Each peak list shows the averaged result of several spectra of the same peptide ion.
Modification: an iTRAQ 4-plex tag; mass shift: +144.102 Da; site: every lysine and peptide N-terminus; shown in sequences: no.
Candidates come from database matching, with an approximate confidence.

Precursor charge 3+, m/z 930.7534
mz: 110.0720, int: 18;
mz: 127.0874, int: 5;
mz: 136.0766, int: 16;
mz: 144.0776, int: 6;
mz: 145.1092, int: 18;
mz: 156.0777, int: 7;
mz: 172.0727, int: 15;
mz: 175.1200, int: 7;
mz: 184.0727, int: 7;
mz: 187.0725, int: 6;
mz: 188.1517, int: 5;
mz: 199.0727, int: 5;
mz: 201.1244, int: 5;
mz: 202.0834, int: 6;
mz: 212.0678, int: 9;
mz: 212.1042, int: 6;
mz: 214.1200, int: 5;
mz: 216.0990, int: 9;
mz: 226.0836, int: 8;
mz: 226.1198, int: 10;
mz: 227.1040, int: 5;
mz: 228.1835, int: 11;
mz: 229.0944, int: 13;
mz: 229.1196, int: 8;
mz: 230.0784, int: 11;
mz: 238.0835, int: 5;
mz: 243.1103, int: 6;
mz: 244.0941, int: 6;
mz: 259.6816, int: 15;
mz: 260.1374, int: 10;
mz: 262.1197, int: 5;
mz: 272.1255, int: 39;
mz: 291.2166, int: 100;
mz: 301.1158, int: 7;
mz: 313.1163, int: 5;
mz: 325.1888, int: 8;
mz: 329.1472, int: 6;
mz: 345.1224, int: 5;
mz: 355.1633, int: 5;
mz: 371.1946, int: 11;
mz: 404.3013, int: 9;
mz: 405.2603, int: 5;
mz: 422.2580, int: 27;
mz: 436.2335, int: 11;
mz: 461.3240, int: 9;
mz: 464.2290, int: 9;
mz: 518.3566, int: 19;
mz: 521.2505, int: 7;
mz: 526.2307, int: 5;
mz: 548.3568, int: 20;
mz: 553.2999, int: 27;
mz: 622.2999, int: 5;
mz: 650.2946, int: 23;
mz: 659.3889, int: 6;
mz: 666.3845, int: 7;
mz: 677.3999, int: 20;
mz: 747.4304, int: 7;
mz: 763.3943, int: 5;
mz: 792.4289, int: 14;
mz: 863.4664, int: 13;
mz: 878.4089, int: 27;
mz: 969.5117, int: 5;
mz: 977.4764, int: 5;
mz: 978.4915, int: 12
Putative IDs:
- DGFGELDVEGENNS[Phospho]NEINDARK (90%)
PTMs: phosphorylation on S14; Share of listed intensity explained: 36%
Matched peaks:
ion	m/z
tag ion	145.11
y3++	259.68
b1	260.14
internal GFG	262.12
y1	291.22
internal GEN	301.12
a3	436.23
b3	464.23
y3	518.36
b4	521.25
a5	622.30
b5	650.29
y5	747.43
b7	878.41
b8	977.48

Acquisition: Origin (species): Plasmodium falciparum. Fragmentation mode: HCD.